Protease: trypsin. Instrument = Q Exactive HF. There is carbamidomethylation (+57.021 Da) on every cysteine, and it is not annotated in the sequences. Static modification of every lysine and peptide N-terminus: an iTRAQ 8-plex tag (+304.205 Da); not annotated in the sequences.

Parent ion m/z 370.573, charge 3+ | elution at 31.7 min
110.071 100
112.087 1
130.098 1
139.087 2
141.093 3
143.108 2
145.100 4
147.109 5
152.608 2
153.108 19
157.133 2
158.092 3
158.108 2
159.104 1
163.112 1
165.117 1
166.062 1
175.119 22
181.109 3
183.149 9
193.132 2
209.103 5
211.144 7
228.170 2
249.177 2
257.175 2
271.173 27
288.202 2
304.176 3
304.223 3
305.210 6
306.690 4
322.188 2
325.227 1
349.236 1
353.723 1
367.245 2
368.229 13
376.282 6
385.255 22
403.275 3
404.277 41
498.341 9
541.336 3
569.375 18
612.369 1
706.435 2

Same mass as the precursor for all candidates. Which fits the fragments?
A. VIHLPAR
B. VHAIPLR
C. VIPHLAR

B.

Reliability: near certain, 99%
Peak labels:
* 110.071 = H immonium
* 404.277 = b_1
* 271.173 = b_2++
* 175.119 = y_1
* 385.255 = y_3
* 569.375 = y_5
* 368.229 = y_3-NH3
* 183.149 = internal IP-CO
* 498.341 = y_4
* 211.144 = internal IP
* 305.210 = tag ion
* 376.282 = a_1
* 209.103 = internal HA
* 306.690 = b_3++
* 158.092 = y_1-NH3
* 181.109 = internal HA-CO
* 541.336 = b_2
* 322.188 = internal HAI
* 367.245 = y_3-H2O
* 288.202 = y_2
* 706.435 = y_6
* 193.132 = y_3++
* 112.087 = R-NH3 immonium
* 353.723 = y_6++
* 612.369 = b_3